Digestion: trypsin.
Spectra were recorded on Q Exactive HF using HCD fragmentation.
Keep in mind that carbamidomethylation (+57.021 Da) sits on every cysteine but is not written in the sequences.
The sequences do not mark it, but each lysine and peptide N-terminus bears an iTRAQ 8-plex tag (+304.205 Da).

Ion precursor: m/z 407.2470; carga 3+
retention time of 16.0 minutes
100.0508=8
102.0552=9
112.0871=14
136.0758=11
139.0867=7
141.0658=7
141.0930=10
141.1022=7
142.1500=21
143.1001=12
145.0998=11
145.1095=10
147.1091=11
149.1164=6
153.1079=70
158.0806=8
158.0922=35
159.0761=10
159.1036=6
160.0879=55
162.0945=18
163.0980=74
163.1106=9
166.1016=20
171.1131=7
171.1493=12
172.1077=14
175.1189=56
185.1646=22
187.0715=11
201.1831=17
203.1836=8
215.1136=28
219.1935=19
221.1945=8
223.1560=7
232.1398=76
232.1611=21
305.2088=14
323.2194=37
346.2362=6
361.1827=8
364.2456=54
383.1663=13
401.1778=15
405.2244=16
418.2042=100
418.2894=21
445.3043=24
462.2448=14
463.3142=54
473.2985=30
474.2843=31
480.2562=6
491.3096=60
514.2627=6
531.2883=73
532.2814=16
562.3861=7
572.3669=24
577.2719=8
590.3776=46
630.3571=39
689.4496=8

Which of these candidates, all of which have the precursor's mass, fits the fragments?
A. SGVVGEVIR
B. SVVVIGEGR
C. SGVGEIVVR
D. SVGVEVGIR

Choice B (SVVVIGEGR). Matched ions (b and y): 1 for A, 9 for B, 1 for C and 2 for D.

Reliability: very high
Assignments: 102.0552 -> immonium E; 112.0871 -> immonium R-NH3; 158.0922 -> y1-NH3; 159.0761 -> internal GE-CO; 171.1131 -> internal IG; 175.1189 -> y1; 187.0715 -> internal GE; 215.1136 -> y2-NH3; 232.1398 -> y2; 361.1827 -> y3; 364.2456 -> a1; 401.1778 -> y4-NH3; 418.2042 -> y4; 463.3142 -> a2; 473.2985 -> b2-H2O; 491.3096 -> b2; 514.2627 -> y5-NH3; 531.2883 -> y5; 562.3861 -> a3; 572.3669 -> b3-H2O; 590.3776 -> b3; 630.3571 -> y6; 689.4496 -> b4